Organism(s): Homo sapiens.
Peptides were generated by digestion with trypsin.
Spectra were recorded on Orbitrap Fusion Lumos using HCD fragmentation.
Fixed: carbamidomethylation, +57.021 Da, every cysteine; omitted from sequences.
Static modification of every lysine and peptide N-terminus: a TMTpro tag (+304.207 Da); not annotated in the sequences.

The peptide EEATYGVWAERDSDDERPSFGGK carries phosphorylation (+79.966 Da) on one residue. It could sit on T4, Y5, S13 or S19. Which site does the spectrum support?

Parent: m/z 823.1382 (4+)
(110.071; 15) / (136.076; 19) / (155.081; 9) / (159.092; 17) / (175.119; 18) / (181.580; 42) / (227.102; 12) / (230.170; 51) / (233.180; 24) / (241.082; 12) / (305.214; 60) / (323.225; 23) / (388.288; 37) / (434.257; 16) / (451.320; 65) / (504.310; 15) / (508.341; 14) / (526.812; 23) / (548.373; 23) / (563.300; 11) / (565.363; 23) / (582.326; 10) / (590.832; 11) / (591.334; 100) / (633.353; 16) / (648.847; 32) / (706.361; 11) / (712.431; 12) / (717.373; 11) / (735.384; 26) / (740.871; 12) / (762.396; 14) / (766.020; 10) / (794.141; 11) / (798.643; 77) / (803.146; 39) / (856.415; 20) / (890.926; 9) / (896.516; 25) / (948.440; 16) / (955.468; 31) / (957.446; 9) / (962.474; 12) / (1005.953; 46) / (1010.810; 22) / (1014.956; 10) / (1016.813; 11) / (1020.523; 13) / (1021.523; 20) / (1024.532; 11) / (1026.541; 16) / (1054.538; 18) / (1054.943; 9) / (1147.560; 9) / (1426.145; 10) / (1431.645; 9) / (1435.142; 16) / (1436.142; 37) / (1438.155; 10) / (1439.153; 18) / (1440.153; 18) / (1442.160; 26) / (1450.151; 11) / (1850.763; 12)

y8^2+ at 591.334, y9^2+ at 648.847 and y6 at 896.516 will fit S13 but will not fit S19. Ion evidence (b12^2+ at 856.415, b6 at 955.468 and b7 at 1054.538) fits S13, not Y5. Fits S13, not T4: b4 at 735.384, b12^2+ at 856.415 and b6 at 955.468. The residue carrying it is S13: EEATYGVWAERDS[Phospho]DDERPSFGGK.

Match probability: 99%
Peak assignments: 136.076 = imm Y, 159.092 = imm W, 305.214 = tag ion, 434.257 = b1, 451.320 = y1, 508.341 = y2, 526.812 = y7^2+, 563.300 = b2, 565.363 = y3, 582.326 = y8-H2O^2+, 591.334 = y8^2+, 648.847 = y9^2+, 706.361 = y10^2+, 712.431 = y4, 717.373 = b4-H2O, 735.384 = b4, 740.871 = y11-H3PO4^2+, 798.643 = precursor-H3PO4^4+, 856.415 = b12^2+, 890.926 = b13-H3PO4^2+, 896.516 = y6, 948.440 = b14-H3PO4^2+, 955.468 = b6, 1005.953 = b15-H3PO4^2+, 1026.541 = a7, 1054.538 = b7, 1054.943 = b15^2+, 1147.560 = y18-H3PO4^2+